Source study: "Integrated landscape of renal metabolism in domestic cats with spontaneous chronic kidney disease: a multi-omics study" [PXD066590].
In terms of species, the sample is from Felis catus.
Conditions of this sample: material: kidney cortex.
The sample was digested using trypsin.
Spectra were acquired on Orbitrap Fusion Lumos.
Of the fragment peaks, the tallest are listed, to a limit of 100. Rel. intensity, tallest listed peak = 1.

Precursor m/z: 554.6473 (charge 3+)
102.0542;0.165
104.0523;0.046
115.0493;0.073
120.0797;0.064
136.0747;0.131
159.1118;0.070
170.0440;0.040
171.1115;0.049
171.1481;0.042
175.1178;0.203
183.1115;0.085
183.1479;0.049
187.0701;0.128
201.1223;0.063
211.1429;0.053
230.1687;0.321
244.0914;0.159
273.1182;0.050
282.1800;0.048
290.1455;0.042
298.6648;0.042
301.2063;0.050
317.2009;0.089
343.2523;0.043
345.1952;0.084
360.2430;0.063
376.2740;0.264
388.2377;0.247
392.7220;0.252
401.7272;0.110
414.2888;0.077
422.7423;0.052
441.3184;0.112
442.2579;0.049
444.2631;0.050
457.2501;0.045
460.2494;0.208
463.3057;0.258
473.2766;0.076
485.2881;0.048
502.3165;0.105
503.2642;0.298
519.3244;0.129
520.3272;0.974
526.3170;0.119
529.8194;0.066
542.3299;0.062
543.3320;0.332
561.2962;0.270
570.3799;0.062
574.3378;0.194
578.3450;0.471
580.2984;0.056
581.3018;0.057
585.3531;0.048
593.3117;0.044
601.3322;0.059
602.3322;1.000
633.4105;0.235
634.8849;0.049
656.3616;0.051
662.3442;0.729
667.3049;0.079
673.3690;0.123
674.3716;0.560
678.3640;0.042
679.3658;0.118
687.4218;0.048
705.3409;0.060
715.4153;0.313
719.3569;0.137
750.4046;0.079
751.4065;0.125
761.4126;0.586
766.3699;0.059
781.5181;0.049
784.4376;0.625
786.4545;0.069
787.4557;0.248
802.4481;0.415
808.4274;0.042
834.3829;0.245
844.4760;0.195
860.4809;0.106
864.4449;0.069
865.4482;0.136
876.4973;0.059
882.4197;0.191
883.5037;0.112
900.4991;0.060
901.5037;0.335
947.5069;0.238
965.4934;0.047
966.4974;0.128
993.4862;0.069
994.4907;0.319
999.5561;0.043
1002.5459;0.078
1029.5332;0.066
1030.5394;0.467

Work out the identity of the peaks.
175.1178 y1+, 290.1455 y2+, 460.2494 y4+, 561.2962 y5+, 662.3442 y6+, 761.4126 y7+, 860.4809 y8+, 947.5069 y9+, 345.1952 b1+, 503.2642 b3+, 602.3322 b4+, 715.4153 b5+, 802.4481 b6+, 273.1182 y2-NH3+, 784.4376 b6-H2O+, 883.5037 b7-H2O+, 317.2009 a1+, 574.3378 a4+, 687.4218 a5+, 230.1687 intact tag

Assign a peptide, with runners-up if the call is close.
  [+229.1629]-DTGVISVVTTGLDR - 0.99
Likely interfering peptide: [+229.1629]-AIEMLGGELGSK[+229.1629] [z=3] - 376.2740 y1+, 414.2888 b2+, 463.3057 y2+, 520.3272 y3+, 543.3320 b3+, 633.4105 y4+, 674.3716 b4+, 787.4557 b5+, 844.4760 b6+, 876.4973 y7+, 901.5037 b7+, 1030.5394 b8+